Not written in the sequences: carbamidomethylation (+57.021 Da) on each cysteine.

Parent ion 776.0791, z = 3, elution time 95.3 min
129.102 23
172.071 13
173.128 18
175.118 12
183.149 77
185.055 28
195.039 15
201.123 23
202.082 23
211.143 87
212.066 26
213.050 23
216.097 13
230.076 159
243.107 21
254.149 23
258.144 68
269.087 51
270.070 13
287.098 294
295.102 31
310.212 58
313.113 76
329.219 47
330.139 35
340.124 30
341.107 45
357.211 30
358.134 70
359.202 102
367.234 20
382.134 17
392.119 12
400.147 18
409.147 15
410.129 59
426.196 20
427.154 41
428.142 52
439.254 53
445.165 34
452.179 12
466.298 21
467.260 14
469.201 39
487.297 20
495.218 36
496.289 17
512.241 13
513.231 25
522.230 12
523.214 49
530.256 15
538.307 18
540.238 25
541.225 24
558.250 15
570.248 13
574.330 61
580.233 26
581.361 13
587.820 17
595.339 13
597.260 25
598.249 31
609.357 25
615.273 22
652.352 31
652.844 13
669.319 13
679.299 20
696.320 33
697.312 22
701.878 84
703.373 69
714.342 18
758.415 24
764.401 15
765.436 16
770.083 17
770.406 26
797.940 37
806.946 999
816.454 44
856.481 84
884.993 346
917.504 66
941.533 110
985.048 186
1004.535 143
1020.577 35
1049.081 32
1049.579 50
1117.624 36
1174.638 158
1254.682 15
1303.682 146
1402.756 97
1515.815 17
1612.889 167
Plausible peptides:
1. DNGASLGVPIVEGLSTIESKPSR, probability 0.99
Elemental formula: C99H168N28O36
Calculated monoisotopic mass: 2325.2176 Da
Bonds covered: 20 of 22
Residues whose order the peaks leave open: D1-N2, P21-S22
Peak identities:
172.071: int(NG)
173.128: int(SL-CO)
175.118: y1
183.149: int(PI-CO)
201.123: int(SL)
202.082: a2
211.143: int(PI)
212.066: b2-H2O
213.050: b2-NH3
216.097: int(GAS)
230.076: b2
243.107: int(NGA)
254.149: int(GVP)
258.144: int(SLG)
269.087: b3-H2O
270.070: b3-NH3
287.098: b3
310.212: int(VPI)
330.139: a4
340.124: b4-H2O
341.107: b4-NH3
357.211: int(SLGV)
358.134: b4
359.202: y3
367.234: int(LGVP)
427.154: b5-H2O
428.142: b5-NH3
439.254: int(PIVE)
445.165: b5
487.297: y4
530.256: a6
540.238: b6-H2O
541.225: b6-NH3
558.250: b6
574.330: y5
587.820: y11++
597.260: b7-H2O
598.249: b7-NH3
609.357: int(PIVEGL)
615.273: b7
652.352: y12++
697.312: b8-NH3
701.878: y13++
703.373: y6
714.342: b8
758.415: y14++
770.083: parent-H2O+++
770.406: parent-NH3+++
797.940: y15-H2O++
806.946: y15++
816.454: y7
856.481: y16++
884.993: y17++
917.504: y8
941.533: y18++
985.048: y19++
1004.535: y9
1020.577: y20++
1049.081: y21++
1049.579: y21++ 13C
1117.624: y10
1174.638: y11
1303.682: y12
1402.756: y13
1612.889: y15

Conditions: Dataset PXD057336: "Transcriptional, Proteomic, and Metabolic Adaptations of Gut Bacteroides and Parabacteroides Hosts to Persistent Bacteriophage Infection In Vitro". The digest was prepared with trypsin. Acquisition details: instrument Orbitrap Exploris 480, fragmentation HCD.